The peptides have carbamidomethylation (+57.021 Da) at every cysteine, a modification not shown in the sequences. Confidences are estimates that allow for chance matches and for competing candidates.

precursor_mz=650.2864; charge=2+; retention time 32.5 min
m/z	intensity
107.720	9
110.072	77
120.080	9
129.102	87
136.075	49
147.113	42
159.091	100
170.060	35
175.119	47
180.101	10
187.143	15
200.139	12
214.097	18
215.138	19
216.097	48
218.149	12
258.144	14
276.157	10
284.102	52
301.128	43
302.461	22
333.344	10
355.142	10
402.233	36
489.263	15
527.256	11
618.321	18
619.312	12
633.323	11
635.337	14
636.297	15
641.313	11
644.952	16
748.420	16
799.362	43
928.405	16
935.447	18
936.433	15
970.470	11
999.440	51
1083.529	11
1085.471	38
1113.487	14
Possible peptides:
* WNAEYM[+15.9949]SPSAK - 0.99
Modified residues: oxidation on M6 | Formula: C57H82N14O19S | Calculated monoisotopic mass: 1298.5601 Da | Precursor mass error: -1.5 ppm | Backbone bonds with an ion: 9 of 10 | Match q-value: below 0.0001 | Precursor neutral mass: 1298.558 Da
Annotated peaks: 147.113 y1+ +K, 218.149 y2+ +A, 402.233 y4+ +PS, 489.263 y5+ +S, 636.297 y6+ +M[+15.9949], 799.362 y7+ +Y, 928.405 y8+ +E, 999.440 y9+ +A, 1113.487 y10+ +N, 301.128 b2+ +WN, 129.102 y1-H2O+, 200.139 y2-H2O+, 935.447 y9-CH4SO+, 284.102 b2-NH3+, 355.142 b3-NH3+, 136.075 immonium Y, 159.091 immonium W

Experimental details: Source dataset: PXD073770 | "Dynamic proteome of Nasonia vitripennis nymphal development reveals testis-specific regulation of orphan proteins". Sample species: Nasonia vitripennis. The peptides result from digestion with trypsin. Data were collected on Q Exactive HF.